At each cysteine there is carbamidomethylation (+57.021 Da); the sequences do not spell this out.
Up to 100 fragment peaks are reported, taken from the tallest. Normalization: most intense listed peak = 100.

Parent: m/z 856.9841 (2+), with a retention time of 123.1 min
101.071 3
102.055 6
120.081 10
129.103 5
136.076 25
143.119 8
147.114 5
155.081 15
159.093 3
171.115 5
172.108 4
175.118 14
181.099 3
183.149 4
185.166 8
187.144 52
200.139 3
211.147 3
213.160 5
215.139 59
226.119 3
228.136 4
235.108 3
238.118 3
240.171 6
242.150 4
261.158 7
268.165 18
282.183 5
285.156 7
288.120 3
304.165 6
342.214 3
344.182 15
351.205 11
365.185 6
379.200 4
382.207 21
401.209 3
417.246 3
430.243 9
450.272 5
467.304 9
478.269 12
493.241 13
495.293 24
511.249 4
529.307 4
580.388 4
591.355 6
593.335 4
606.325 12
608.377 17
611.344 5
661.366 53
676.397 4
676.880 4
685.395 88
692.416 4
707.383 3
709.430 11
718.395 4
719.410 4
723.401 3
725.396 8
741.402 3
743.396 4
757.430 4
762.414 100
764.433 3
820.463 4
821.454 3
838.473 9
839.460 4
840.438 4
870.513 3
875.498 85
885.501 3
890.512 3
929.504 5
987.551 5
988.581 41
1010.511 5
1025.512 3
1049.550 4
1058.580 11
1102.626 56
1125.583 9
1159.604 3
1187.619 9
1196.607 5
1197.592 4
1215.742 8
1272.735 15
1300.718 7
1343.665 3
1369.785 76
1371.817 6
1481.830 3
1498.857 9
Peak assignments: y1 = 175.118, y2 = 304.165, y3 = 417.246, y5 = 661.366, y6 = 762.414, y7 = 875.498, y8 = 988.581, y9 = 1102.626, y11 = 1272.735, y12 = 1369.785, y12++ = 685.395, b2 = 215.139, b3 = 344.182, b6 = 611.344, b8 = 838.473, y12-H2O++ = 676.397, y12-NH3++ = 676.880, y13-NH3++ = 741.402, b6-H2O = 593.335, b8-H2O = 820.463, a2 = 187.144, internal GL-CO = 143.119, internal PG = 155.081, internal GL = 171.115, internal LN-CO = 200.139, internal LN = 228.136, internal FI = 261.158, internal PGL = 268.165, internal GLN = 285.156, internal PGLN = 382.207, internal PGLNL = 495.293, internal PGLNLI = 608.377, immonium E = 102.055, immonium F = 120.081
Sequences that fit: {"TLEPGLNLITPFIER": "secure, 99%"}
Chemical formula: C79H129N19O23
Precursor mass error: +1.6 ppm
Bond coverage: 11 of 14
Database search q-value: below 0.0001
Stretches of unproven order: T1-L2, G5-L6, P11-F12

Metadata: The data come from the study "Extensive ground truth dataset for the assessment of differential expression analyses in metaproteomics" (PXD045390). The peptides come from proteins digested with trypsin. Setup: Orbitrap Exploris 480, HCD.